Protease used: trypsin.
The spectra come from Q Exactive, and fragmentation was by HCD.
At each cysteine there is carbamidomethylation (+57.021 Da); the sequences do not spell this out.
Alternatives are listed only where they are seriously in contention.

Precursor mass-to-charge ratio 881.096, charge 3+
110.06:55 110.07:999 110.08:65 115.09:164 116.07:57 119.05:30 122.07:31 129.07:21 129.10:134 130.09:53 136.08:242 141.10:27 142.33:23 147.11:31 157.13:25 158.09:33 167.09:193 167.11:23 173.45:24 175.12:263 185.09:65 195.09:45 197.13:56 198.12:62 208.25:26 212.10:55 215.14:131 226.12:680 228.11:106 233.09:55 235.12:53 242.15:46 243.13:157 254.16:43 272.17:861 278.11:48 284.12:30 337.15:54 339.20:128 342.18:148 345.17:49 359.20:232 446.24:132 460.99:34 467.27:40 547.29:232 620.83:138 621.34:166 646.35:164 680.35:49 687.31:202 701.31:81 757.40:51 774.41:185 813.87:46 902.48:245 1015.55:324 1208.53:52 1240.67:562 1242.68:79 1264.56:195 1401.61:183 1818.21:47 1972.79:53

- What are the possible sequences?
  1. YNSCRPNMALGHPQLQQVTSPSR: 0.99

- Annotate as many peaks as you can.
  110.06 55 ?
110.07 999 imm(H)
110.08 65 ?
115.09 164 ?
116.07 57 ?
119.05 30 ?
122.07 31 ?
129.07 21 ?
129.10 134 ?
130.09 53 ?
136.08 242 imm(Y)
141.10 27 ?
142.33 23 ?
147.11 31 ?
157.13 25 ?
158.09 33 y1-NH3
167.09 193 int(GH-CO)
167.11 23 ?
173.45 24 ?
175.12 263 y1
185.09 65 int(SP)
195.09 45 int(GH)
197.13 56 ?
198.12 62 int(PQ-CO)
208.25 26 ?
212.10 55 int(PN)
215.14 131 ?
226.12 680 int(PQ)
228.11 106 ?
233.09 55 ?
235.12 53 int(HP)
242.15 46 int(QL)
243.13 157 ?
254.16 43 int(RP)
272.17 861 ?
278.11 48 b2
284.12 30 ?
337.15 54 a3
339.20 128 int(PQL)
342.18 148 y3-NH3
345.17 49 ?
359.20 232 y3
446.24 132 y4
460.99 34 ?
467.27 40 ?
547.29 232 y5
620.83 138 y11(2+)
621.34 166 y11(2+)+i
646.35 164 y6
680.35 49 y12-H2O(2+)
687.31 202 ?
701.31 81 b12(2+)
757.40 51 y7-NH3
774.41 185 y7
813.87 46 b14(2+)
902.48 245 y8
1015.55 324 y9
1208.53 52 ?
1240.67 562 y11
1242.68 79 ?
1264.56 195 b11
1401.61 183 b12
1818.21 47 ?
1972.79 53 ?